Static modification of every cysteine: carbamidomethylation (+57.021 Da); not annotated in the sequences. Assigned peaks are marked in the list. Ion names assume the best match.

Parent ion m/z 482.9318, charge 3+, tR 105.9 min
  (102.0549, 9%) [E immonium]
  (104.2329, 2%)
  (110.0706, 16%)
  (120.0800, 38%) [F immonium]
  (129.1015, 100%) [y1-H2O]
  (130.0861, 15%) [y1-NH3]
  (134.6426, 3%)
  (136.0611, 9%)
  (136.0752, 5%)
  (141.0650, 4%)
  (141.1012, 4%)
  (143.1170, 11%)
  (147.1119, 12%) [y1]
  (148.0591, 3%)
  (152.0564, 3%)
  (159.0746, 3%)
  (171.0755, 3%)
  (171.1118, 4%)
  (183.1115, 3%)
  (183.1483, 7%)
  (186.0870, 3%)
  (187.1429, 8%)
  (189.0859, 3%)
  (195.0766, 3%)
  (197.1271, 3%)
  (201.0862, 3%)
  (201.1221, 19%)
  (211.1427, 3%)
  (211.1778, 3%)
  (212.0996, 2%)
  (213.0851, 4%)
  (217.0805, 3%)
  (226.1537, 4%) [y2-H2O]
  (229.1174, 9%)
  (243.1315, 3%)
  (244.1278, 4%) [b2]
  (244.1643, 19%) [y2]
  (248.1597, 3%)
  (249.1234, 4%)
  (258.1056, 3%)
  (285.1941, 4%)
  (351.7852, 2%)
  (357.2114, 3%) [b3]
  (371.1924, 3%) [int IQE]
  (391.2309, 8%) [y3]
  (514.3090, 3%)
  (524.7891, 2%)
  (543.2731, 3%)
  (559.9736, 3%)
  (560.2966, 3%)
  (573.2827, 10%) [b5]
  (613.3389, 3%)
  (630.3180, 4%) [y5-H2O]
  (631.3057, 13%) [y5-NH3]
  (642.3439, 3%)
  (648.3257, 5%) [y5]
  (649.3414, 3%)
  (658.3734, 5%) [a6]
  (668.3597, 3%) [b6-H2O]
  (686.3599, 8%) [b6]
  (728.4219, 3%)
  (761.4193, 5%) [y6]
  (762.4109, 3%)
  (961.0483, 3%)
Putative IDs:
1) KDLESIIQEFPK - secure, 99%
Elemental formula: C66H107N15O21
Theoretical neutral mass: 1445.7766 Da
Error: -2.1 ppm
Explained intensity: 57%
Organism: Bacillus subtilis
Observed mass: 1445.774 Da
Peptide ends: one end was not made by the enzyme

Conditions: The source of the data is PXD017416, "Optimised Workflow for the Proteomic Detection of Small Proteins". The sample derives from Bacillus subtilis subsp. subtilis str. 168. Experimental condition: strain: 168 trp+; material: cells (intracellular proteins); extract: Lys-C digest; method: Q Exactive, HCD. Spectra were acquired by HCD fragmentation.